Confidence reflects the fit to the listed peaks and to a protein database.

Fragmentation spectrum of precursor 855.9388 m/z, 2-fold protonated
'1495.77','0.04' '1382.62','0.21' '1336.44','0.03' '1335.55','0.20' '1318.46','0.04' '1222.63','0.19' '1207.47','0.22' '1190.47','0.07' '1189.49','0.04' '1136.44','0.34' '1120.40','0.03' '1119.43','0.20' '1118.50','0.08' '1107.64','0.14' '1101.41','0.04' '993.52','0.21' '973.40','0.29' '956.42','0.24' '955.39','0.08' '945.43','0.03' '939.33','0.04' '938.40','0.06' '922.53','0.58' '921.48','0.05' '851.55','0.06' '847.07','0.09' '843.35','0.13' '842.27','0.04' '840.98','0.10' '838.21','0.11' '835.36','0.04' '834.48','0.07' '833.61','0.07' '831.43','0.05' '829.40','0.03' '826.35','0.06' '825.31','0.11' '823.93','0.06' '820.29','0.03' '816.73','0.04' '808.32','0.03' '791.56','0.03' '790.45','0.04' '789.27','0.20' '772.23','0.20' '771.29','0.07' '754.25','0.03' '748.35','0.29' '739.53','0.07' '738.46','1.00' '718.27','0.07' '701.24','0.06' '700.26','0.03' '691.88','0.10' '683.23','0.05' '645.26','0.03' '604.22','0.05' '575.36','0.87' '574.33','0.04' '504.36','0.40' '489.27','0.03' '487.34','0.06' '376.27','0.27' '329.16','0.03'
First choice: SQIC(cam)DNAALYAQK(tmt), probability 99%
Mods: carbamidomethylation on C4 and a TMT 6/10/11-plex tag on K13
Molecular formula: C70[13C]4H120N19[15N]O24S
Calculated monoisotopic mass: 1709.8610 Da
Cleavages seen: 11 of 12
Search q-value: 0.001
Order not shown by the fragments: S1-Q2
Explained peaks: {"y1": 376.27, "y2": 504.36, "y3": 575.36, "y4": 738.46, "y5": 851.55, "y6": 922.53, "y7": 993.52, "y8": 1107.64, "y9": 1222.63, "y10": 1382.62, "y10++": 691.88, "y11": 1495.77, "y11++": 748.35, "b3": 329.16, "b4": 489.27, "b5": 604.22, "b6": 718.27, "b7": 789.27, "b9": 973.40, "b10": 1136.44, "b11": 1207.47, "b12": 1335.55, "y2-NH3": 487.34, "y5-NH3": 834.48, "b6-H2O": 700.26, "b6-NH3": 701.24, "b7-H2O": 771.29, "b7-NH3": 772.23, "b8-H2O": 842.27, "b8-NH3": 843.35, "b9-H2O": 955.39, "b9-NH3": 956.42, "b10-H2O": 1118.50, "b10-NH3": 1119.43, "b11-H2O": 1189.49, "b11-NH3": 1190.47, "b12-NH3": 1318.46, "a9": 945.43, "precursor-H2O++": 847.07, "y4 isotope": 739.53, "b7 isotope": 790.45, "y5-NH3 isotope": 835.36, "b10-NH3 isotope": 1120.40, "b12 isotope": 1336.44}

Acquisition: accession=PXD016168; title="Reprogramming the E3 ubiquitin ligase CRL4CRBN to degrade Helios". organism=Homo sapiens. Digestion: trypsin. Instrument used: Orbitrap Fusion Lumos. Fragmentation used: CID. Fragment tolerance: 0.5 m/z.